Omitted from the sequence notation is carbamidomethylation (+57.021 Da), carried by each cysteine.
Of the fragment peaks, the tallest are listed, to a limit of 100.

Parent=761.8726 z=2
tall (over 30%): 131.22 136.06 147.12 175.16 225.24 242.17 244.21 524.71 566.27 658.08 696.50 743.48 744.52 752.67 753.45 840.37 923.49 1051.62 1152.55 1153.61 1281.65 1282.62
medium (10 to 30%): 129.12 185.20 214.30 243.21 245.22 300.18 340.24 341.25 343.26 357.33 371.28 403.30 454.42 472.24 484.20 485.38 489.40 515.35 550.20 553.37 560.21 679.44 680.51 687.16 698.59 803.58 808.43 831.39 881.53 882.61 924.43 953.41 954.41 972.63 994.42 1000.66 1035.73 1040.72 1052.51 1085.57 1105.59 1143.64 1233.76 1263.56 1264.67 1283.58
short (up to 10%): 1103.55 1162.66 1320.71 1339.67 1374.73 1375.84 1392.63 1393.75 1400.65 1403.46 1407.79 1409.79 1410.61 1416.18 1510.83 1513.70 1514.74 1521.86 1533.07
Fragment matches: 175.16 [y_1], 403.30 [y_3], 566.27 [y_4], 679.44 [y_5], 808.43 [y_6], 923.49 [y_7], 1051.62 [y_8], 1152.55 [y_9], 1281.65 [y_10], 1409.79 [y_11], 242.17 [b_2], 371.28 [b_3], 472.24 [b_4], 1233.76 [b_10], 1392.63 [y_11-NH3], 225.24 [b_2-NH3], 454.42 [b_4-H2O], 1103.55 [b_9-NH3], 214.30 [a_2], 343.26 [a_3], 1320.71 [a_11], 752.67 [precursor-H2O^2], 136.06 [Imm-Y], 924.43 [y_7 iso1], 1052.51 [y_8 iso1], 1153.61 [y_9 iso1], 1282.62 [y_10 iso1], 1393.75 [y_11-NH3 iso1], 1410.61 [y_11 iso1]
Proposed peptides:
1. LQETQDELYLDR 99%
Modifications: none | Chemical formula: C65H103N17O25 | Calculated monoisotopic mass: 1521.7311 Da | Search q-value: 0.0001 | Residues the ladder does not order: none

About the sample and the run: Derived from Arabidopsis thaliana. Experimental condition: material: seedlings; time: 10 days old. Protease: trypsin. Spectra were acquired on Orbitrap Fusion. Fragments were measured at unit resolution, so match them within 0.5 m/z.